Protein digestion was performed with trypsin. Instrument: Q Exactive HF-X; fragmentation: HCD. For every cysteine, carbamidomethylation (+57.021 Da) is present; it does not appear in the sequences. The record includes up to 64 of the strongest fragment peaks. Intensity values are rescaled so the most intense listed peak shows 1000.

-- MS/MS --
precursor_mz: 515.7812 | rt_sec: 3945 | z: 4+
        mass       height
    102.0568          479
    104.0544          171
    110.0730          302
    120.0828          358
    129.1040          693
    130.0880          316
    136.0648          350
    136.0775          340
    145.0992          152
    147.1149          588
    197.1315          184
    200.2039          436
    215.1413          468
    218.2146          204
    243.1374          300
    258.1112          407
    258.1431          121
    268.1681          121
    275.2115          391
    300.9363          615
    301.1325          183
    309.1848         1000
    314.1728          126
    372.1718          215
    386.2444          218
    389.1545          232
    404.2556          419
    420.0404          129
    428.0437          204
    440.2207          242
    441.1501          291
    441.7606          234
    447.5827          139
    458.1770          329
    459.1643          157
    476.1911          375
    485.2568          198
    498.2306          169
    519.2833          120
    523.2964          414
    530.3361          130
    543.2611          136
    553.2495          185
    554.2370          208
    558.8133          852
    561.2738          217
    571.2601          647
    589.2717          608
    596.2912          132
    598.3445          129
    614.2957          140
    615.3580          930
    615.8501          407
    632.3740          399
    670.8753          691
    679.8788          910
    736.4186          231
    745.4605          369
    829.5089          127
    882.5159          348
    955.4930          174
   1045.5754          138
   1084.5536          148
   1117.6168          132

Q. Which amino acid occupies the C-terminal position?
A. Lysine [K].

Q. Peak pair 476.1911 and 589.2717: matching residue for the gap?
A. The gap equals 113.0806 and corresponds to leucine or isoleucine (L/I), which has a residue mass of 113.0841.

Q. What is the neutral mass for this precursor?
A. In daltons, 2059.096, from (m/z − 1.00728) × 4.

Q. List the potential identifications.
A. QEMSLIELAYHILDEKK
Probability: 99%
Close rivals: none found

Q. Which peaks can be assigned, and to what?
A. 102.06 imm. E, 104.05 imm. M, 110.07 imm. H, 129.10 y1-H2O+, 130.09 y1-NH3+, 136.08 imm. Y, 147.11 y1+, 215.14 internal IE-CO, 243.14 internal IE, 258.11 b2+, 275.21 y2+, 301.13 internal YH, 314.17 internal ELA, 372.17 internal AYH, 386.24 y3-H2O+, 389.15 b3+, 404.26 y3+, 441.76 y7++, 458.18 b4-H2O+, 459.16 b4-NH3+, 476.19 b4+, 485.26 internal LAYH, 519.28 y4+, 523.30 y8++, 558.81 y9++, 561.27 a5+, 571.26 b5-H2O+, 589.27 b5+, 615.36 y10++, 632.37 y5+, 670.88 y11-H2O++, 679.88 y11++, 736.42 y12++, 745.46 y6+, 882.52 y7+, 1045.58 y8+

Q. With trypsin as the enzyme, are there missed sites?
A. It contains 1, located after K16.

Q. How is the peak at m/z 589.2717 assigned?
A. The ion at m/z 589.2717 is b5+, corresponding to the first 5 residues (QEMSL), charge 1+.

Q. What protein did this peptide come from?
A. Probable DNA-directed RNA polymerase subunit delta (rpoE, A0A1D2LST6, Brochothrix thermosphacta), residues 12 to 28.